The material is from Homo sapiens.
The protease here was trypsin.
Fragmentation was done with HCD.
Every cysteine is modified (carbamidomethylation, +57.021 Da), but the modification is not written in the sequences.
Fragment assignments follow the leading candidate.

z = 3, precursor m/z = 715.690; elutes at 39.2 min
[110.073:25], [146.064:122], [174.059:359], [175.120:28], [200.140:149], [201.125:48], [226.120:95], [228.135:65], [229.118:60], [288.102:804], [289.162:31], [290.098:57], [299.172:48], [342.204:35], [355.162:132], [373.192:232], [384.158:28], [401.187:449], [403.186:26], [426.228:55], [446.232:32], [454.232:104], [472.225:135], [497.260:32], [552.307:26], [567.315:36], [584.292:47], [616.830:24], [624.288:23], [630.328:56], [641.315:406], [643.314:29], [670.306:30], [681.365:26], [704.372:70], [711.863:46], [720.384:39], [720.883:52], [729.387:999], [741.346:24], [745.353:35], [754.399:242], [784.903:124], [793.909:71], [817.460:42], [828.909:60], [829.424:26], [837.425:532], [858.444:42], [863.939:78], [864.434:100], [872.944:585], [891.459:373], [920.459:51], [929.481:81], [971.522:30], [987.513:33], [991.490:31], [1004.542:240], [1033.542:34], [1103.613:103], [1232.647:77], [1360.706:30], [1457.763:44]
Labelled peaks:
immonium H 110.073
a1 146.064
b1 174.059
y1 175.120
internal NL-CO 200.140
internal EV-CO 201.125
internal PQ 226.120
internal NL 228.135
internal EV 229.118
b2 288.102
y2 289.162
internal NLA 299.172
internal EVL 342.204
internal EPQ 355.162
a3 373.192
b3-NH3 384.158
b3 401.187
y8 2+ 446.232
internal PQEV 454.232
b4 472.225
y4 497.260
y10 2+ 552.307
internal PQEVL 567.315
y5 584.292
y11 2+ 616.830
y6-NH3 624.288
y6 641.315
internal PQEVLH 704.372
y13-H2O 2+ 720.384
y13-H2O 2+ isotope 720.883
y13 2+ 729.387
y7 754.399
y14-H2O 2+ 784.903
y14 2+ 793.909
y15-NH3 2+ 828.909
y15 2+ 837.425
y16-H2O 2+ 863.939
y16-NH3 2+ 864.434
y16 2+ 872.944
y8 891.459
y17 2+ 929.481
y9-NH3 987.513
y9 1004.542
y10 1103.613
y11 1232.647
y12 1360.706
y13 1457.763
Top hit: (ac)-MNLASEPQEVLHIGSAHNR (0.99)
Monoisotopic mass: 2144.0433 Da | Intensity explained: 92% | Backbone bonds with an ion: 17 of 18 | Protein: PDZ and LIM domain protein 1 (PDLIM1, O00151) | Species: Homo sapiens | Neutral mass: 2144.048 Da | Stretches of unproven order: A16-H17